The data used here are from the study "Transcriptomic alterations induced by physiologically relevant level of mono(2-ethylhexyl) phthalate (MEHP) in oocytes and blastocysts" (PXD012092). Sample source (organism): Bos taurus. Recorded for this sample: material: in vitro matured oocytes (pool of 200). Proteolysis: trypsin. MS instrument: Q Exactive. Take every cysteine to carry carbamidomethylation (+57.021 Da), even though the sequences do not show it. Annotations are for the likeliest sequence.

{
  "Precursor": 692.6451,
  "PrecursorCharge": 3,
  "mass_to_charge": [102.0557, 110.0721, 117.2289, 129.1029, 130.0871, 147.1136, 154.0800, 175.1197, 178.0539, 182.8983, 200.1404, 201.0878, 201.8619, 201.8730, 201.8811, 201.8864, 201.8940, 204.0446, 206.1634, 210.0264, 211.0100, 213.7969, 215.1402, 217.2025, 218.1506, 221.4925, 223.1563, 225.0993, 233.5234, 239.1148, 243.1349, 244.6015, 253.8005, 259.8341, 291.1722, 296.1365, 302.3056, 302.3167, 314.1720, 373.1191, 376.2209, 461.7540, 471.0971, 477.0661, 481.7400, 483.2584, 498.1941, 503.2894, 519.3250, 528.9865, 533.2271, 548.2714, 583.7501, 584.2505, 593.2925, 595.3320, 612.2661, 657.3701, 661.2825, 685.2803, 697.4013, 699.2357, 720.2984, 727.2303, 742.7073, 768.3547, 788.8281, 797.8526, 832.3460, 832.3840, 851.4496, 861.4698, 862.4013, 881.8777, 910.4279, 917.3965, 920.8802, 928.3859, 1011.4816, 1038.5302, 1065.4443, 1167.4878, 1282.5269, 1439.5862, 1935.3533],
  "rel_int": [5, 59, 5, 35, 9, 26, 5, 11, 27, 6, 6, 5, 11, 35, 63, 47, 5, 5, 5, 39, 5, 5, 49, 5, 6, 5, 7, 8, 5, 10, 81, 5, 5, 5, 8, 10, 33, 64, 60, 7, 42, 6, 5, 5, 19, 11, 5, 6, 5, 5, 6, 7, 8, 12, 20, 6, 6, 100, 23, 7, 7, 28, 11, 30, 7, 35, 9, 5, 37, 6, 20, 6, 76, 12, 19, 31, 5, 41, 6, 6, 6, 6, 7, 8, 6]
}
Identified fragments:
102.0557	imm(E)
110.0721	imm(H)
129.1029	y1-H2O
130.0871	y1-NH3
147.1136	y1
200.1404	y2-H2O
215.1402	a2
218.1506	y2
243.1349	b2
296.1365	internal-SHA
314.1720	b3
376.2209	y4
533.2271	y10 2+
548.2714	y6
583.7501	y11 2+
584.2505	y11 2+ isotope
720.2984	y14 2+
768.3547	y8
788.8281	y15 2+
832.3460	y16 2+
881.8777	y17 2+
910.4279	b9
917.3965	y18 2+
920.8802	b18-H2O 2+
928.3859	y9
1011.4816	b10
1065.4443	y10
1439.5862	y14
Hits:
1. LEAVSHASDTHCGYGDSAAK (0.99)
Explained intensity: 42% | Backbone bonds with an ion: 13 of 19 | Source protein: Adenylyl cyclase-associated protein 1 (CAP1, Q3SYV4) | Location: 18-37 | Taxon: Bos taurus | Observed mass: 2074.913 Da | Order not fixed by the main ion series: L1-E2, A7-D9, G13-Y14, G15-D16, S17-A18